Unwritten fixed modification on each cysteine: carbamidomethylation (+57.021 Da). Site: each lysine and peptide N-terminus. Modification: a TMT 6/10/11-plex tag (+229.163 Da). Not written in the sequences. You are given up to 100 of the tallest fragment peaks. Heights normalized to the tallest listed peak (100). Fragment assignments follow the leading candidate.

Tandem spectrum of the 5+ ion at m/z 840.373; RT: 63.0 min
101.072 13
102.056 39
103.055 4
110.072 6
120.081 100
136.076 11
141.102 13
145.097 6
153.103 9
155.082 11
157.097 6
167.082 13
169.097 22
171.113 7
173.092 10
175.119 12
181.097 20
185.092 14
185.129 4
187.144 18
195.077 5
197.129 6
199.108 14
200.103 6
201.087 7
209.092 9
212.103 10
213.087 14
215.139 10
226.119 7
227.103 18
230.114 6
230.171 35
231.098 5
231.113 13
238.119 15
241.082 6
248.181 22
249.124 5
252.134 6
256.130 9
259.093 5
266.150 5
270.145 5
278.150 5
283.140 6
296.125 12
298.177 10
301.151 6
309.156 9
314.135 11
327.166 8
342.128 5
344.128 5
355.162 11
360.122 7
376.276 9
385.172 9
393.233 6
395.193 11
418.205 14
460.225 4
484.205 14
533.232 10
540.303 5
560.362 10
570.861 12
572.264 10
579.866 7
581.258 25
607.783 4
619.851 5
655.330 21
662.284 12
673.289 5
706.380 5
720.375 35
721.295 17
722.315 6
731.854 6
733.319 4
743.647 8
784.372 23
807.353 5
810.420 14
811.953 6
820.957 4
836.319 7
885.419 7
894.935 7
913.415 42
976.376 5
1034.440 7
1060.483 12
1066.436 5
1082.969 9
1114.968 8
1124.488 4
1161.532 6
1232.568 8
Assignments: y1 175.119, y3 418.205, y4 533.232, y6 721.295, y7 836.319, y16²⁺ 1066.436, y17²⁺ 1114.968, y17³⁺ 743.647, b1 393.233, b2 540.303, b3 655.330, b4 784.372, b5 913.415, b6 1060.483, b7 1161.532, b8 1232.568, y9-CH4SO 976.376, y16-CH4SO²⁺ 1034.440, y17-CH4SO²⁺ 1082.969, a5 885.419, internal TAQ-H2O 283.140, internal TAQ 301.151, immonium Q 101.072, immonium E 102.056, immonium F 120.081, immonium Y 136.076, intact tag 230.171
Match: YFDEEFTAQTITIT(ph)PPEKYDDDGM(ox)DGMDNER 60% / YFDEEFTAQT(ph)ITITPPEKYDDDGM(ox)DGMDNER 20% / YFDEEFTAQTIT(ph)ITPPEKYDDDGM(ox)DGMDNER 15% / YFDEEFT(ph)AQTITITPPEKYDDDGM(ox)DGMDNER 5%
Protein's organism: Mus musculus

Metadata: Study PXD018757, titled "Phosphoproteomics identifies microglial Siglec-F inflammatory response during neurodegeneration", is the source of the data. The material is from Mus musculus. The protease here was trypsin. The method of fragmentation was HCD.